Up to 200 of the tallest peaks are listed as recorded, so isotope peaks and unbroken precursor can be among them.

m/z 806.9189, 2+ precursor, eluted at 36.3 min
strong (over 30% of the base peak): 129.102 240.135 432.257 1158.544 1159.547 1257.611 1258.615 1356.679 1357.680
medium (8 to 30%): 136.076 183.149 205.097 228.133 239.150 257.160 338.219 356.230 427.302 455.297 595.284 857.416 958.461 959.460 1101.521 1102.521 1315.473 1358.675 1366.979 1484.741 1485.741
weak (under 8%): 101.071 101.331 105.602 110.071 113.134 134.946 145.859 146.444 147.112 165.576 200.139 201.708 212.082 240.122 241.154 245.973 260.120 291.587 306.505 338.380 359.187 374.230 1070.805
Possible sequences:
- KQVVGE(+14.02)TYFDLSGR - 90%
Calculated monoisotopic mass: 1611.8257 Da
Bond coverage: 8 of 13
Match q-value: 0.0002
Stretches of unproven order: Y8-D10, L11-R14
Annotation: y4+ at 432.26, y7+ at 857.42, y8+ at 958.46, y9+ at 1101.52, y10+ at 1158.54, y11+ at 1257.61, y12+ at 1356.68, y13+ at 1484.74, b2+ at 257.16, b3+ at 356.23, b4+ at 455.30, b2-H2O+ at 239.15, b2-NH3+ at 240.14, b3-H2O+ at 338.22, a4+ at 427.30, internal QV-CO at 200.14, internal QV at 228.13, imm. Q at 101.07, imm. Y at 136.08, y8+ iso1 at 959.46, y9+ iso1 at 1102.52, y10+ iso1 at 1159.55, y11+ iso1 at 1258.62, y12+ iso1 at 1357.68, y12+ iso2 at 1358.68, y13+ iso1 at 1485.74

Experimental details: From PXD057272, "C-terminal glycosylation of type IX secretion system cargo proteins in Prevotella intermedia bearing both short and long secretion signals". Sample species: Prevotella intermedia ATCC 25611 = DSM 20706. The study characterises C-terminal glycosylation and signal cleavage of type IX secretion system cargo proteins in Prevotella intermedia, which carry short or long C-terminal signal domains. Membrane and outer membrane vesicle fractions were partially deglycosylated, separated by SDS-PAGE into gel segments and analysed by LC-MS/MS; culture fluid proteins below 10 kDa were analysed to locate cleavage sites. Sample conditions: strain: ATCC 25611; medium: brain-heart infusion and tryptic soy broth with hemin, vitamin K and cysteine; time: 24 h growth. Peptides were produced with trypsin as the protease. Spectrometer: Orbitrap Fusion Lumos.